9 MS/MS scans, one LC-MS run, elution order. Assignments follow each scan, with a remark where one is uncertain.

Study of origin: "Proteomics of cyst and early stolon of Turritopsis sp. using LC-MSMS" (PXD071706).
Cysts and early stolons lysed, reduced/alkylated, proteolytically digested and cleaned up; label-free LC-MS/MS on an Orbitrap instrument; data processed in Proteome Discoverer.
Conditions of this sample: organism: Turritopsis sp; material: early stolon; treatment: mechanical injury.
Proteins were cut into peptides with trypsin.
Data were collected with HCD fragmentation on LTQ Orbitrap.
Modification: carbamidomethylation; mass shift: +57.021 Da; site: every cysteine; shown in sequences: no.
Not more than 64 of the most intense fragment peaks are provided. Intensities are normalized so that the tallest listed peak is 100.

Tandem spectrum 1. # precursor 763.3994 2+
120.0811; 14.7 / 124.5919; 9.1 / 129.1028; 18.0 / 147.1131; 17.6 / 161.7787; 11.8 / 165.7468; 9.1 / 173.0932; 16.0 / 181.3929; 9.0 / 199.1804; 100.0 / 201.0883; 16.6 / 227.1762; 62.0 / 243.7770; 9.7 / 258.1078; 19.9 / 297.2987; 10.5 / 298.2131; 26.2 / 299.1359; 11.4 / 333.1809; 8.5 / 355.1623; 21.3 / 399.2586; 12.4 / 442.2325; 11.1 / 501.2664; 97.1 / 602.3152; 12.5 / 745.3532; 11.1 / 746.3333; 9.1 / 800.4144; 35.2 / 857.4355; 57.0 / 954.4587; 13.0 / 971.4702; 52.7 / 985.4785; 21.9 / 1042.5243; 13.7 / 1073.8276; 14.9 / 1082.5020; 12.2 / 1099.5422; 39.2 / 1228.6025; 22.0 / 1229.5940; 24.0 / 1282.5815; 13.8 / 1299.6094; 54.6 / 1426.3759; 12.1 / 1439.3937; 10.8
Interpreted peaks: nothing assigned
Leading candidate: no confident match

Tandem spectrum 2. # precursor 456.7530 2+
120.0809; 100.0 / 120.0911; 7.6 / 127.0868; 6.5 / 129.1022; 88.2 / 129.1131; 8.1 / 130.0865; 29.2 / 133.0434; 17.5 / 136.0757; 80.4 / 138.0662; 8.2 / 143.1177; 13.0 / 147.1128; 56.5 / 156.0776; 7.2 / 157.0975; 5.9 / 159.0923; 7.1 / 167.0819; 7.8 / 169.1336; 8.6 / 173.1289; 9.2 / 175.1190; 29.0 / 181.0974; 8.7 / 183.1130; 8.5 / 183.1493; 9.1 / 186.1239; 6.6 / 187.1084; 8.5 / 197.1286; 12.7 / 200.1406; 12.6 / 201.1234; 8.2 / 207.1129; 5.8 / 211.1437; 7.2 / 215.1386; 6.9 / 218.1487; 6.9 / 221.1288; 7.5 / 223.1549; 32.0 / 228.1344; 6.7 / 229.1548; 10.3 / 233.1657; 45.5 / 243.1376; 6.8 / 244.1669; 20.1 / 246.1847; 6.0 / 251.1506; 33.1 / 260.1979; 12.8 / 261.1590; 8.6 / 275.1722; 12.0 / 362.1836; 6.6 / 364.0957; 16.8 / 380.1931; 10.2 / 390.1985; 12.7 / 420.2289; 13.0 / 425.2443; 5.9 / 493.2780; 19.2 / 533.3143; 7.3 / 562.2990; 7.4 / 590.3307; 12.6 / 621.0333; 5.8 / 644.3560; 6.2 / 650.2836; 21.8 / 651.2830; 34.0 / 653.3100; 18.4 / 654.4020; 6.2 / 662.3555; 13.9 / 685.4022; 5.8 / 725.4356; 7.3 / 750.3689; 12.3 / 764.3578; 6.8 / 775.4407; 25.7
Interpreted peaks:
| m/z | ion |
|---|---|
| 147.1128 | y1 +K |
| 260.1979 | y2 +L |
| 420.2289 | y3 +C |
| 533.3143 | y4 +I |
| 662.3555 | y5 +E |
| 775.4407 | y6 +L |
| 251.1506 | b2 +HL |
| 380.1931 | b3 +E |
| 493.2780 | b4 +I |
| 653.3100 | b5 +C |
| 129.1022 | y1-H2O |
| 130.0865 | y1-NH3 |
| 362.1836 | b3-H2O |
| 223.1549 | a2 |
| 133.0434 | immonium C(cam) |
Leading candidate: HLEICLK
Confidence: 99%
Monoisotopic mass: 911.4899 Da
Precursor error: +1.7 ppm
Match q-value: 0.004

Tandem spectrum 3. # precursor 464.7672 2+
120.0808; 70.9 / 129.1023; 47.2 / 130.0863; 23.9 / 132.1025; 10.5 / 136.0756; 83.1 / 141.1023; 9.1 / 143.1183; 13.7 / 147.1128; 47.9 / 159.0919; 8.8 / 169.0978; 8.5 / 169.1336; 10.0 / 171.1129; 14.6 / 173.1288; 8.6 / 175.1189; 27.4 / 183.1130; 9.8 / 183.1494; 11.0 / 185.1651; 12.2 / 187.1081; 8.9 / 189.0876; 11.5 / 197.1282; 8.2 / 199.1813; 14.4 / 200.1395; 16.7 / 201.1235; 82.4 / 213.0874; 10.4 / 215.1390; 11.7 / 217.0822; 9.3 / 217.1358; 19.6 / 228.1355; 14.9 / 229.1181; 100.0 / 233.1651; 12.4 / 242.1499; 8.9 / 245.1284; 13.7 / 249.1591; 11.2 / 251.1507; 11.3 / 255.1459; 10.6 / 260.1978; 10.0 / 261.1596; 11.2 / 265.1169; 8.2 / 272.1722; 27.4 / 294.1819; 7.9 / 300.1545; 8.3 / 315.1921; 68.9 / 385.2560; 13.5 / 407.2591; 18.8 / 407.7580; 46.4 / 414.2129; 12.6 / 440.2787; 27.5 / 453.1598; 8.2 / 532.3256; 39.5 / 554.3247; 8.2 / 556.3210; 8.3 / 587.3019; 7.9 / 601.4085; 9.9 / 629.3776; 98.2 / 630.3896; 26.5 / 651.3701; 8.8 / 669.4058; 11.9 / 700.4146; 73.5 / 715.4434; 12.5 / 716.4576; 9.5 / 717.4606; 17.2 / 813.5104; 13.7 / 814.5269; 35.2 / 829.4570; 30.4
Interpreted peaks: nothing assigned
Leading candidate: none found

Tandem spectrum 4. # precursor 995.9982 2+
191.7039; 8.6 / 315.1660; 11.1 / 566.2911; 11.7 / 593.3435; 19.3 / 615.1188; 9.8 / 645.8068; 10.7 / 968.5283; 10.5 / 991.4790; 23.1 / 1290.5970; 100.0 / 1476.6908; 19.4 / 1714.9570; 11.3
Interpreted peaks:
| m/z | ion |
|---|---|
| 593.3435 | y5 |
| 991.4790 | y9 |
| 1290.5970 | y12 +PSD |
| 645.8068 | y12 2+ |
| 1476.6908 | y14 +SV |
| 315.1660 | b4 |
Leading candidate: GTGVVTSVPSDAPDDYAALR
Confidence: 90%
Monoisotopic mass: 1989.9643 Da
Precursor error: +8.8 ppm
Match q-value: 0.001

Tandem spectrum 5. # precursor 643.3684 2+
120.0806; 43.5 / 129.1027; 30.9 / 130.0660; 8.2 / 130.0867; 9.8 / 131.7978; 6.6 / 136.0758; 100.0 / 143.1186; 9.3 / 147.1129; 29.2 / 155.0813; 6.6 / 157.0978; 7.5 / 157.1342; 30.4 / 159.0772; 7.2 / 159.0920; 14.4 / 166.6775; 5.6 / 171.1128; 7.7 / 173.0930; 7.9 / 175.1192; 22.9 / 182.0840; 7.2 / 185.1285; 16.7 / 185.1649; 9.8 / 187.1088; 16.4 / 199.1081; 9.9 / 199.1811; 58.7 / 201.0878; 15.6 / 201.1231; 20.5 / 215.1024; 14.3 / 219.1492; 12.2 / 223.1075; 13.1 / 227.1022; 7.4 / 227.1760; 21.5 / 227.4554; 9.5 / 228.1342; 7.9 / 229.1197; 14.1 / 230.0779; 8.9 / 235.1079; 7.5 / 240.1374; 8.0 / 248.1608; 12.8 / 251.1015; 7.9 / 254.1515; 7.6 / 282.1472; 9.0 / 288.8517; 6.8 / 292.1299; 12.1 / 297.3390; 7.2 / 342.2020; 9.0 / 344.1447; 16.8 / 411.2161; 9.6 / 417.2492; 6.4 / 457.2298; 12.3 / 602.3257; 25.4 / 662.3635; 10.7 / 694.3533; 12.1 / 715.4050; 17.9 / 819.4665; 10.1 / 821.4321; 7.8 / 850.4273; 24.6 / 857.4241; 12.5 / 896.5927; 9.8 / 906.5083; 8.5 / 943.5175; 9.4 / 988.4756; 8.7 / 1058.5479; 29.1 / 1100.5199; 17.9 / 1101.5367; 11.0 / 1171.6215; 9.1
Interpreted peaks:
| m/z | ion |
|---|---|
| 147.1129 | y1 +K |
| 602.3257 | y5 |
| 715.4050 | y6 +I |
| 943.5175 | y8 +DL |
| 1058.5479 | y9 +D |
| 1171.6215 | y10 +L |
| 227.1760 | b2 +LL |
| 342.2020 | b3 +D |
| 457.2298 | b4 +D |
| 129.1027 | y1-H2O |
| 130.0867 | y1-NH3 |
| 199.1811 | a2 |
| 344.1447 | int LDD |
Leading candidate: LLDDLINQNVK at M+1
Confidence: 99%
Monoisotopic mass: 1283.7085 Da

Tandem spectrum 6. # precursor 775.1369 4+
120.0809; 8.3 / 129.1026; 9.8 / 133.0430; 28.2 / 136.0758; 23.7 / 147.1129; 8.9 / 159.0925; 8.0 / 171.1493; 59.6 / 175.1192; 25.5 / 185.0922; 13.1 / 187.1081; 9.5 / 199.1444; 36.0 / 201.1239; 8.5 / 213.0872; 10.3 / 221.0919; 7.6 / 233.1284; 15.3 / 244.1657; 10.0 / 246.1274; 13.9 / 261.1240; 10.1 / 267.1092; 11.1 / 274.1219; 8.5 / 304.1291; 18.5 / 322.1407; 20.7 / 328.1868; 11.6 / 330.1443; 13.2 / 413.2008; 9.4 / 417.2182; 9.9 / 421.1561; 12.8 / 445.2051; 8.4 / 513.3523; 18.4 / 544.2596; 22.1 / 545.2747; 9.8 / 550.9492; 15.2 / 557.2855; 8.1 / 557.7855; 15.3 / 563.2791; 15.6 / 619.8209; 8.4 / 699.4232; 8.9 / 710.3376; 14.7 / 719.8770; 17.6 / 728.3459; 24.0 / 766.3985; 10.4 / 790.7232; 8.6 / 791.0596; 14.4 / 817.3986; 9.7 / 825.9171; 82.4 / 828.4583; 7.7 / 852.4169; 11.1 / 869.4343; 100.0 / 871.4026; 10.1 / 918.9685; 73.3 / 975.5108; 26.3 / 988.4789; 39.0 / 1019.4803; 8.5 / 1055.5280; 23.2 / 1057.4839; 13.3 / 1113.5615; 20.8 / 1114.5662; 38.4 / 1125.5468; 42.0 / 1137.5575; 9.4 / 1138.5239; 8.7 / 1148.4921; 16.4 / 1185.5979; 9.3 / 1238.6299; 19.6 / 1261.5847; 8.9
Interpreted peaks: nothing assigned
Leading candidate: not identified

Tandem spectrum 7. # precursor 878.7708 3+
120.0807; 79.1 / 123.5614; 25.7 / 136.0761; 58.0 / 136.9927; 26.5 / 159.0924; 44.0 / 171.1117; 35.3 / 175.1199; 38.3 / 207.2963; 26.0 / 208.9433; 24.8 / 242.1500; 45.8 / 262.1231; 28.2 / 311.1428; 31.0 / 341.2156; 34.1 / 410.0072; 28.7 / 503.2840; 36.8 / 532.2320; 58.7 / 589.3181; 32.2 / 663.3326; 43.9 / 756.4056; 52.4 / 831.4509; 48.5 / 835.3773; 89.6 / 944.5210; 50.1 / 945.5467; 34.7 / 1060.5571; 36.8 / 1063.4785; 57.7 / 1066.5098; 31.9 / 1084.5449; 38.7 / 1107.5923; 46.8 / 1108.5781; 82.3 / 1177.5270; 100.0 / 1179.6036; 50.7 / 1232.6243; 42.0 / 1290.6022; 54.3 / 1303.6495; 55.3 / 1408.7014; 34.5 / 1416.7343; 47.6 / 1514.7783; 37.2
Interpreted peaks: nothing assigned
Leading candidate: unknown

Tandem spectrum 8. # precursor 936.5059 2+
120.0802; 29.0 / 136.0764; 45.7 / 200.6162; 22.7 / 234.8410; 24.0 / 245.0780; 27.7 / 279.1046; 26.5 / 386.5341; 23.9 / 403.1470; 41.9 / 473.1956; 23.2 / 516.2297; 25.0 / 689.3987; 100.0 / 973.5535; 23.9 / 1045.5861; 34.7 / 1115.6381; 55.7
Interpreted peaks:
| m/z | ion |
|---|---|
| 689.3987 | y7 |
| 973.5535 | y10 +ANV |
| 1115.6381 | y12 +AA |
| 403.1470 | b4 |
| 516.2297 | b5 +I |
| 245.0780 | int DE |
| 120.0802 | immonium F |
Leading candidate: TGDEIQIAAANVPAFVAGK
Confidence: 90%
Monoisotopic mass: 1870.9789 Da
Precursor error: +9.8 ppm
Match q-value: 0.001

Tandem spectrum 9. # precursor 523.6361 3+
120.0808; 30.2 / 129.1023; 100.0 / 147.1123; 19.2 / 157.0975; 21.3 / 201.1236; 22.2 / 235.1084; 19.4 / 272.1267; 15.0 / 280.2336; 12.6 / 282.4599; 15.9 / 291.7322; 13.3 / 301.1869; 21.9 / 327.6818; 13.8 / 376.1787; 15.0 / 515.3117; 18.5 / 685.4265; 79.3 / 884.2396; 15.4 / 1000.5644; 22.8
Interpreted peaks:
| m/z | ion |
|---|---|
| 147.1123 | y1 +K |
| 301.1869 | y3 +GP |
| 515.3117 | y5 +TL |
| 685.4265 | y7 +AV |
| 1000.5644 | y10 +DTV |
| 157.0975 | b2 +GV |
| 272.1267 | b3 +D |
| 129.1023 | a2 |
| 201.1236 | int TV |
Leading candidate: GVDLLADTVAVTLGPK
Confidence: 90%
Monoisotopic mass: 1567.8821 Da
Precursor error: +2.8 ppm
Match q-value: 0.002